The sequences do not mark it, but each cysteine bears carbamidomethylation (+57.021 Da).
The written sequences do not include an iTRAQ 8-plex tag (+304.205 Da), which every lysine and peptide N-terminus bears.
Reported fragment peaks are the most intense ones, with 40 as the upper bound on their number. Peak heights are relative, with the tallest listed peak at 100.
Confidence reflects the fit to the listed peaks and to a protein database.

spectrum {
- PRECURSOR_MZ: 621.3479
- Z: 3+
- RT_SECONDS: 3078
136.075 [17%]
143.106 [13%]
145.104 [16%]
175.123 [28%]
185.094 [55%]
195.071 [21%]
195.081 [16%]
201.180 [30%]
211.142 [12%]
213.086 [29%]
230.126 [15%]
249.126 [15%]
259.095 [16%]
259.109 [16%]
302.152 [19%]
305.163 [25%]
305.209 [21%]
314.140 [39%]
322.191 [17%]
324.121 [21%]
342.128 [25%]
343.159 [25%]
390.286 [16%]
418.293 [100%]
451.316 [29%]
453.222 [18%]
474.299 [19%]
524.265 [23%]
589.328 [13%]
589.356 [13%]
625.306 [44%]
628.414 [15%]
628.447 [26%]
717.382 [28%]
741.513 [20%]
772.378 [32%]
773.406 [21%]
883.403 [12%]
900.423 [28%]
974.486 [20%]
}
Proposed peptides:
1) IPLLFEQGADVVTR	very high
Modifications: only the fixed ones
Formula: C78[13C]7H140N21[15N]O24
Calculated monoisotopic mass: 1861.0616 Da
Explained intensity: 25%
Bond coverage: 6 of 13
Protein: DNA topoisomerase 6 subunit B (TOP6B, A0A445CGA7)
Protein positions: 504-517
Measured neutral mass: 1861.022 Da
Order not fixed by the main ion series: P2-L4, E6-Q7, G8-A9, V11-R14
Peak assignments: 474.299 [y4], 589.328 [y5], 717.382 [y7], 974.486 [y9], 418.293 [b1], 741.513 [b4], 343.159 [int(GADV)], 305.209 [tag ion]

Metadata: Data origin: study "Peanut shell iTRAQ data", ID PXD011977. Taxon: Arachis hypogaea. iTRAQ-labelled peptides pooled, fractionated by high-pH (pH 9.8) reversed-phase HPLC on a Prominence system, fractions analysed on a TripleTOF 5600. Experimental condition: run type: fraction series; material: shell; extract: high-pH reversed-phase peptide fraction; itraq channels: mixed treatment conditions. The enzyme used for digestion was trypsin. Note that the instrument was TripleTOF 5600.